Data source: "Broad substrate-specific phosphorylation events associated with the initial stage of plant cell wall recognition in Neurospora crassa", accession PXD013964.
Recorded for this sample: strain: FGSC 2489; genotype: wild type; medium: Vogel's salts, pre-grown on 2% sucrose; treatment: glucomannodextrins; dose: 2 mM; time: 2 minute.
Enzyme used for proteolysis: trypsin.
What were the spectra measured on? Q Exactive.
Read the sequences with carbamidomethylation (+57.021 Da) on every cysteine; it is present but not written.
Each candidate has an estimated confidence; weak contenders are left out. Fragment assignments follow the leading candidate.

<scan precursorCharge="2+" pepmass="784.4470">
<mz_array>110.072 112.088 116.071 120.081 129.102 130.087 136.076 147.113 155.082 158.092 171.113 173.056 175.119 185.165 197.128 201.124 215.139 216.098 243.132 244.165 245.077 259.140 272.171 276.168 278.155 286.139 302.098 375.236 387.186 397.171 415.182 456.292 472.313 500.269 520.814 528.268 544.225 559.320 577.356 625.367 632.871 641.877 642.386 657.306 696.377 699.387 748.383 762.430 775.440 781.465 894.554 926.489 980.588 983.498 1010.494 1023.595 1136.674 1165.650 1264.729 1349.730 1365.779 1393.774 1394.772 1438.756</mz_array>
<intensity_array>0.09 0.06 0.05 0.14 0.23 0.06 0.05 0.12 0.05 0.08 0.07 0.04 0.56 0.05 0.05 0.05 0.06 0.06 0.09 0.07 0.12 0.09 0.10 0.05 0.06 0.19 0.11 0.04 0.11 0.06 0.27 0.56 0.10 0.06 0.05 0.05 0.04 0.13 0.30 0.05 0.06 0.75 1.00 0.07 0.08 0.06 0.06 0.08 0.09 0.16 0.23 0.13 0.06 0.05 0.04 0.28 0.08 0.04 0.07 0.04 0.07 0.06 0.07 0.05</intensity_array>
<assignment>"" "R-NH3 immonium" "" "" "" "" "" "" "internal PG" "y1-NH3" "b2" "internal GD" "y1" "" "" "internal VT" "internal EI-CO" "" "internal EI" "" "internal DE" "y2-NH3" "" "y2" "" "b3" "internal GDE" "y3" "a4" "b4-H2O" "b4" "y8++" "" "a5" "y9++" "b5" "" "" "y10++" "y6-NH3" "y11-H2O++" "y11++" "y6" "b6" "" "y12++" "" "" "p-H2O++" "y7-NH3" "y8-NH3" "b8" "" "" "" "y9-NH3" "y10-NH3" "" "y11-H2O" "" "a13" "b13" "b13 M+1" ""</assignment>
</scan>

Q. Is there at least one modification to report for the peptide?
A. No modifications to list.

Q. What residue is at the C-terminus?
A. Arginine, written R.

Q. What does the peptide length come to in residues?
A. 14 amino acid residues.

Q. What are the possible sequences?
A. LGDEIEIRPGIVTR
Probability correct: 99%

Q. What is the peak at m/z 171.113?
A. mz=171.113; ion=b2; description=the first 2 residues (LG), charge 1+

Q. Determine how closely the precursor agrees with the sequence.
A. That is an error of +4.1 ppm, since the calculated m/z is 784.4438.

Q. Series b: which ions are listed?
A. b2, b3, b4, b5, b6, b8 and b13.